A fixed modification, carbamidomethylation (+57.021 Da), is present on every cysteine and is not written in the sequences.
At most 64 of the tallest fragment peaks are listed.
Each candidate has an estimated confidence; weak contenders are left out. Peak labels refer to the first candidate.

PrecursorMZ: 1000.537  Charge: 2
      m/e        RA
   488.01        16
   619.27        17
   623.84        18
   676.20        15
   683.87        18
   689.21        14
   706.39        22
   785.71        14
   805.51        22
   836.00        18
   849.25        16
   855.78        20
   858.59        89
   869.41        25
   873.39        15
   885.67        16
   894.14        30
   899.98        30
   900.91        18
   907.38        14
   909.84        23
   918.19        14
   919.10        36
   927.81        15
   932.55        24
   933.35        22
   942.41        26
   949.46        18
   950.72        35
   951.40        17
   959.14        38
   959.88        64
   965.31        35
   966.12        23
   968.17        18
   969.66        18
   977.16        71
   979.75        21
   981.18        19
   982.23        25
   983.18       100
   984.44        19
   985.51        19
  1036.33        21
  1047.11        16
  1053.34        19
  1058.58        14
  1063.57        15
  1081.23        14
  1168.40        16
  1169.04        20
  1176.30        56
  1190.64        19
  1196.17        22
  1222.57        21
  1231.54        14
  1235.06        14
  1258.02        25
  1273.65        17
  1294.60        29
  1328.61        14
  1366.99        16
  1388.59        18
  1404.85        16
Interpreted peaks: 706.39 -> y6, 805.51 -> y7, 1273.65 -> y11, 1388.59 -> y12, 858.59 -> y15++, 894.14 -> y16++, 1294.60 -> b12, 951.40 -> b9-NH3 or y17++
Leading candidate: VNAPTEDQIVQVLEFIGK - 0.99
Modified residues: none; Chemical formula: C90H146N22O29; Calculated mass: 1999.0626 Da; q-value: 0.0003; Residues the ladder does not order: V1-N2, P4-E6, Q8-Q11, L13-K18

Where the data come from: Digestion: trypsin. Fragmentation by CID. Fragment masses are of low resolution, good to about 0.5 m/z.